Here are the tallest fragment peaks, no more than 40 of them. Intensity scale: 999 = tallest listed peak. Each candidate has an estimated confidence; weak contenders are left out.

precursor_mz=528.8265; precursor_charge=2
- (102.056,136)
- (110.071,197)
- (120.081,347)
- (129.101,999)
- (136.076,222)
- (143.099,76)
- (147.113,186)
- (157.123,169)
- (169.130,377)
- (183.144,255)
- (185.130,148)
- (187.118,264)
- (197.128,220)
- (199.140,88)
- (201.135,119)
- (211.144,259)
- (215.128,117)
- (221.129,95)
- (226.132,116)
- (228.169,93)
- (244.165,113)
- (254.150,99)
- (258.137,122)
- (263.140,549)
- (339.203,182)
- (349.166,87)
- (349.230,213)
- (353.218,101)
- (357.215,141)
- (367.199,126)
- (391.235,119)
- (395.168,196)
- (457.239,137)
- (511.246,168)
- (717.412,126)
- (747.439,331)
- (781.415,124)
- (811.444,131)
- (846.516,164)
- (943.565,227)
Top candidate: LPVGVTVKPF, probability 0.99
Molecular formula: C52H85N11O12; Theoretical neutral mass: 1055.6379 Da; Intensity explained: 29%; Backbone bonds with an ion: 5 of 9; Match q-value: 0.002; Measured neutral mass: 1055.638 Da; Cleavage: one end was not made by the enzyme
Peak labels: 120.081 -> immonium F, 211.144 -> b2, 254.150 -> internal PVG, 263.140 -> y2, 353.218 -> internal PVGV, 357.215 -> internal VGVT, 391.235 -> y3, 747.439 -> y7, 846.516 -> y8, 943.565 -> y9

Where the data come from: The proteins were cleaved with trypsin.